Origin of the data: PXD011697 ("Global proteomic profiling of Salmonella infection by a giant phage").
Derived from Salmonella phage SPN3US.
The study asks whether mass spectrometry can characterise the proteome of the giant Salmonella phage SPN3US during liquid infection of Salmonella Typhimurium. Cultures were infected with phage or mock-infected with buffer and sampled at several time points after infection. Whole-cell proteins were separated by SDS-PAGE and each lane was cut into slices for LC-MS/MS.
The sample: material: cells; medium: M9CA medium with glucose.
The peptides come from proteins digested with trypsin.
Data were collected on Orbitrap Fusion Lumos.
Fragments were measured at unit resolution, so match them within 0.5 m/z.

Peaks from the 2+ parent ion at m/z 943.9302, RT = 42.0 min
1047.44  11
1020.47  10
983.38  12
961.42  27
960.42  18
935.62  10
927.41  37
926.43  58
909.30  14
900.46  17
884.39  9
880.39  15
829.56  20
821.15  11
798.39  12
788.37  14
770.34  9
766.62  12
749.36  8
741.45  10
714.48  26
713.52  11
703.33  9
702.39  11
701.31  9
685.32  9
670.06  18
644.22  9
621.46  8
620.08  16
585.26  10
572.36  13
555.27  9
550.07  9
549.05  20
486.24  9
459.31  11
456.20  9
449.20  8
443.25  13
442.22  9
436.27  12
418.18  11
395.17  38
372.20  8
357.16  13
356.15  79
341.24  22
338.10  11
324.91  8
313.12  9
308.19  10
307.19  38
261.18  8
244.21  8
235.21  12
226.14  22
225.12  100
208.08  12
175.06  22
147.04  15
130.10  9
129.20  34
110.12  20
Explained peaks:
ion	m/z
b2	225.12
b3	356.15
y2	307.19
y1-H2O	129.20
y4	549.05
imm H	110.12
y9	960.42
y16++	900.46
y1	147.04
b8-H2O	909.30
b3 M+1	357.16
y14++	766.62
y3	436.27
y10	1047.44
b3-H2O	338.10
y6-NH3	702.39
y3-H2O	418.18
y6-H2O	701.31
y4 M+1	550.07
b6-H2O	685.32
Top candidate: SHMPYSHSPSGVALEC[Carbamidomethyl]K
Estimated confidence: confident, 99%
Calculated monoisotopic mass: 1885.8451 Da
Bonds covered: 9 of 16
Stretches of unproven order: P4-H7, P9-A13